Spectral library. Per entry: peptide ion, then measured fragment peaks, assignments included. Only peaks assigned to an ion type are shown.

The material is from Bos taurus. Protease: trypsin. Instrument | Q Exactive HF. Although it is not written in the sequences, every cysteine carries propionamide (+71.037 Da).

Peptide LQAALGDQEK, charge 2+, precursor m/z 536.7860
84.045	80	immonium E-H2O
84.081	88	immonium K-NH3
86.097	999	immonium L/I
88.040	41	immonium D
101.071	68	immonium Q
102.055	66	immonium E
129.103	191	y1-H2O+
130.086	68	y1-NH3+
143.082	44	internal AA
147.113	209	y1+
225.123	133	b2-NH3+
242.150	409	b2+
256.164	43	internal AAL
258.143	53	y2-H2O+
276.155	105	y2+
313.187	135	b3+
404.214	73	y3+
471.238	55	y9-H2O++
519.233	58	y4+
576.259	163	y5+
689.341	110	y6+
760.380	155	y7+
831.421	391	y8+
Certainty: secure

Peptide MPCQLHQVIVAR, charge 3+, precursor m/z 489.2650
101.071	193	immonium Q
104.053	999	immonium M
110.072	312	immonium H
175.119	386	y1+
201.105	66	a2+
244.112	139	internal PC-CO
246.158	144	y2+
272.107	157	internal PC
303.112	126	internal CQ
345.224	244	y3+
400.162	165	internal PCQ
411.751	139	y7++
445.584	581	y11+++
455.207	127	b7++
458.308	480	y4+
513.247	128	internal PCQL
557.377	488	y5+
610.830	132	y10-NH3++
619.343	473	y10++
650.305	90	internal PCQLH
659.360	99	y11-NH3++
667.871	770	y11++
685.433	488	y6+
822.492	343	y7+
935.577	146	y8+
1063.632	123	y9+
Certainty: secure

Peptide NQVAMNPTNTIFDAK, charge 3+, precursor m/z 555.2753
120.081	593	immonium F
129.102	992	y1-H2O+
130.086	351	y1-NH3+
147.113	485	y1+
200.138	152	y2-H2O+
201.122	215	y2-NH3+
218.150	648	y2+
226.082	512	b2-NH3+
243.109	999	b2+
329.181	180	internal NTI
333.175	242	y3+
342.177	411	b3+
413.213	351	b4+
480.244	460	y4+
551.776	165	y10-H2O++
593.332	172	y5+
658.293	306	b6+
694.375	146	y6+
808.415	561	y7+
988.512	193	y9-H2O+
Certainty: secure